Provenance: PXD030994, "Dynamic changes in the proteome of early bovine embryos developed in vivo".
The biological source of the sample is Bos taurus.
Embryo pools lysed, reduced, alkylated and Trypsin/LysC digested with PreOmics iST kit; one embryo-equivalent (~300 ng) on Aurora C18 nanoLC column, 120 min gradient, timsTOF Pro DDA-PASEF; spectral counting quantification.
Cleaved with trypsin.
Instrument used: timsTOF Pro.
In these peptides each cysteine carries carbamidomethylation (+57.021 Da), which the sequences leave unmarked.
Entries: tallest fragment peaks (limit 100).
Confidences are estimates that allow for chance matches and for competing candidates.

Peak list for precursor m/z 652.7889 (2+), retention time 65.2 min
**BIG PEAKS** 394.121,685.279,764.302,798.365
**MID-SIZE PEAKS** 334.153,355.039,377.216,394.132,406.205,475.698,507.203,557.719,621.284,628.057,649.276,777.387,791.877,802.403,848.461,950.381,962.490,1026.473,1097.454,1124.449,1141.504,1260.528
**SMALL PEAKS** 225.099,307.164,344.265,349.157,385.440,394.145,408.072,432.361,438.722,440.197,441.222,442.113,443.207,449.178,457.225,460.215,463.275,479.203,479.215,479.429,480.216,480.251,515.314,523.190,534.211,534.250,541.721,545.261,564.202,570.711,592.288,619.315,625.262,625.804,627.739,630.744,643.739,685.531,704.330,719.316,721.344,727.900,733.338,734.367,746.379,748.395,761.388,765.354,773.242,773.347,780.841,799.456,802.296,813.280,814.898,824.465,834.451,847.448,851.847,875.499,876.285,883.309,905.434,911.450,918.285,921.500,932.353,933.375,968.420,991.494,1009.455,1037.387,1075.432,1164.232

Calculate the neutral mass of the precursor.
Take the m/z, subtract 1.00728, multiply what remains by 2, and you get 1303.563 Da.

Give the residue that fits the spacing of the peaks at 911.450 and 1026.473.
Taking the difference yields 115.023, in agreement with aspartate (D), residue mass 115.027.

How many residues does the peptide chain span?
10 residues.

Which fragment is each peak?
y(3)-64 at 377.22; b(3) at 394.12; DDLI internal at 457.23; b(4) at 507.20; y(5)-64 at 621.28; y(5) at 685.28; y(6)-64 at 734.37; y(6) at 798.37; y(7)-64 at 847.45; y(7) at 911.45; y(8)-17 at 1009.46; y(8) at 1026.47; y(9) at 1141.50

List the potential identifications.
YDDLIDEFM[Oxidation]K (0.99)

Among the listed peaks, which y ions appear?
y5, y6, y7, y8 and y9.